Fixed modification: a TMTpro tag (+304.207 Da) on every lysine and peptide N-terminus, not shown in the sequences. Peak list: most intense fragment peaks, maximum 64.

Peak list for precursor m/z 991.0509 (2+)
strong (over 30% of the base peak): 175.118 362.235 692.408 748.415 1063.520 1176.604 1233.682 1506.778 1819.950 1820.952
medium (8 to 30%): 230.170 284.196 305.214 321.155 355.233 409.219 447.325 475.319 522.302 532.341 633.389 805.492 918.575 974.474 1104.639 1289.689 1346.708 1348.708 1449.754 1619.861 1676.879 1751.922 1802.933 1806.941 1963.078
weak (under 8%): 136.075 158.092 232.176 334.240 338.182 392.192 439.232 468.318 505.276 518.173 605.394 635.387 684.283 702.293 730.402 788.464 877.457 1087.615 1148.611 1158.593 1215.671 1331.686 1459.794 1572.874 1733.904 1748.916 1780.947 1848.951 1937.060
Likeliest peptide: GLGTDEDAIIGILAYR (0.99)
Elemental formula: C82[13C]7H146N20[15N]2O28
Calculated monoisotopic mass: 1980.0852 Da
Explained intensity: 73%
Backbone bonds with an ion: 14 of 15
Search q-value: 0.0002
Source protein: Annexin A4 (Anxa4, P97429)
Protein positions: 29-44
Species: Mus musculus
Observed mass: 1980.087 Da
Order not fixed by the main ion series: D7-A8
Marked peaks: 1233.682: y11, 1063.520: b8, 362.235: b1, 1176.604: b9, 175.118: y1, 1506.778: y14, 748.415: b5, 692.408: y6, 1104.639: y10, 475.319: b2, 1346.708: b11, 805.492: y7, 522.302: y4, 1289.689: b10, 447.325: a2, 1348.708: y12, 918.575: y8, 1619.861: y15, 305.214: intact tag, 532.341: b3, 321.155: y2-NH3, 409.219: y3, 1449.754: y13, 355.233: internal AIIG, 633.389: b4, 284.196: internal IIG, 974.474: b7-H2O, 877.457: b6, 635.387: y5, 338.182: y2, 1087.615: y10-NH3, 392.192: y3-NH3, 1215.671: y11-H2O, 1459.794: b12, 1148.611: a9, 158.092: y1-NH3, 505.276: y4-NH3, 1331.686: y12-NH3, 334.240: a1, 788.464: y7-NH3, 1158.593: b9-H2O, 1572.874: b13, 136.075: immonium Y, 605.394: a4, 730.402: b5-H2O

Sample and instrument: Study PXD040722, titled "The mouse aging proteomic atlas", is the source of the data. Derived from Mus musculus. The sample: strain: C57BL/6J; genotype: wild type; mixed in run: ages 6, 15, 24 and 30 months. Protein digestion was performed with trypsin. MS instrument: Orbitrap Fusion Lumos.